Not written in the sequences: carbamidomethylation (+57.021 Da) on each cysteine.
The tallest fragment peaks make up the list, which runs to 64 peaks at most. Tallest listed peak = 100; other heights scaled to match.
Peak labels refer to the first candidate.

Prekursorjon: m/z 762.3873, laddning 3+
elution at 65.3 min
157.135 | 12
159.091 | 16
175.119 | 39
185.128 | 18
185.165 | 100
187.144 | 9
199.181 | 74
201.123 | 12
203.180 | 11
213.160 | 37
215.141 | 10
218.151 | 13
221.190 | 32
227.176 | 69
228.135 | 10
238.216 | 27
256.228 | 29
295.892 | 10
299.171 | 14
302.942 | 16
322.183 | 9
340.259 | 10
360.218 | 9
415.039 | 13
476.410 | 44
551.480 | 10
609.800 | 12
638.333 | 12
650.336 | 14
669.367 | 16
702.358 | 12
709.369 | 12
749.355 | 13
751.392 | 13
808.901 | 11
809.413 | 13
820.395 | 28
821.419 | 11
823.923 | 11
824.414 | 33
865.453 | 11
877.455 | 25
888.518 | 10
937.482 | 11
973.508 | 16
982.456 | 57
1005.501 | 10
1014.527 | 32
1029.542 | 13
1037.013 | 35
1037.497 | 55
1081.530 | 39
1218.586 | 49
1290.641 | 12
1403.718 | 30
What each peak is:
175.119 → y1 +R
638.333 → y6
709.369 → y7 +A
982.456 → y10 +SAD
1081.530 → y11 +V
1218.586 → y12 +H
609.800 → y12²⁺
751.392 → y15²⁺ +VAL
808.901 → y16²⁺ +D
865.453 → y17²⁺ +I
1037.013 → y21²⁺
213.160 → b2 +VL
669.367 → b7
824.414 → b17²⁺
185.165 → a2
Best hit: VLGNGDIDVALHVSADAFSASAR - 90%
Chemical formula: C98H157N29O34; Precursor error: -2.1 ppm; Explained intensity: 37%; Taxon: Frankia alni; Precursor neutral mass: 2284.140 Da

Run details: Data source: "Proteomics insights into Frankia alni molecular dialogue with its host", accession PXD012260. Organism: Frankia alni ACN14a. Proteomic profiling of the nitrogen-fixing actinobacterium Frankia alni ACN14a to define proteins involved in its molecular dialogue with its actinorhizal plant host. The enzyme used for digestion was trypsin. Instrument for these spectra: Q Exactive.